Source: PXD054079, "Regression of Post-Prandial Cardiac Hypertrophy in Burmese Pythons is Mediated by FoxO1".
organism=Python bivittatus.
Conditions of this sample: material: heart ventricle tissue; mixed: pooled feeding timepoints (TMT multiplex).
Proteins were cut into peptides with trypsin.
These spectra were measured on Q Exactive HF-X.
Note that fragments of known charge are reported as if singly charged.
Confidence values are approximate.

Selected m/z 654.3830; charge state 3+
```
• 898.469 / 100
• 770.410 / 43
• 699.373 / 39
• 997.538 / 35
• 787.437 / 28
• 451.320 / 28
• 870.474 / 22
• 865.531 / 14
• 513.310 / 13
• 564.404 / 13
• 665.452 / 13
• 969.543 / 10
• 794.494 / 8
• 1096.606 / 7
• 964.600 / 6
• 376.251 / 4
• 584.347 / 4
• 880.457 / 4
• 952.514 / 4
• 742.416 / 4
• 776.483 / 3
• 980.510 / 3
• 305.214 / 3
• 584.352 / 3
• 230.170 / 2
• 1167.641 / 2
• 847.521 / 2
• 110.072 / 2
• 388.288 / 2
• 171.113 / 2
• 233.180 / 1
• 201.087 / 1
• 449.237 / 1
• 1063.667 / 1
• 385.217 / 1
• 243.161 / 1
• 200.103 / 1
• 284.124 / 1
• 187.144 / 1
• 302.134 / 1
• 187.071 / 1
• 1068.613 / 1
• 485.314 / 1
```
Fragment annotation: immonium H (110.07); internal-VA (171.11); internal-AD (187.07); internal-AQ (200.10); internal-AE (201.09); internal-AET-H2O (284.12); internal-AET (302.13); tag ion (305.21); b1 (376.25); y1 (451.32); a2 (485.31); b2 (513.31); y2 (564.40); b3 (584.35); y3 (665.45); b4 (699.37); a5 (742.42); b5 (770.41); y4-H2O (776.48); y4 (794.49); y5-H2O (847.52); y5 (865.53); a6 (870.47); b6-H2O (880.46); b6 (898.47); y6 (964.60); a7 (969.54); b7-NH3 (980.51); b7 (997.54); y7 (1063.67); a8 (1068.61); b8 (1096.61); b9 (1167.64)
Leading candidate: (+304.21)-AHADAQVVAETLK(+304.21)
Confidence: very high, 99%
Modifications: a TMTpro tag on the N-terminus and a TMTpro tag on K13
Molecular formula: C74[13C]14H147N19[15N]4O26
Explained intensity: 90%
Bond coverage: 12 of 12
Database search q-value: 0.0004
Protein match: Annexin (ANXA6, A0A9F2NVL4)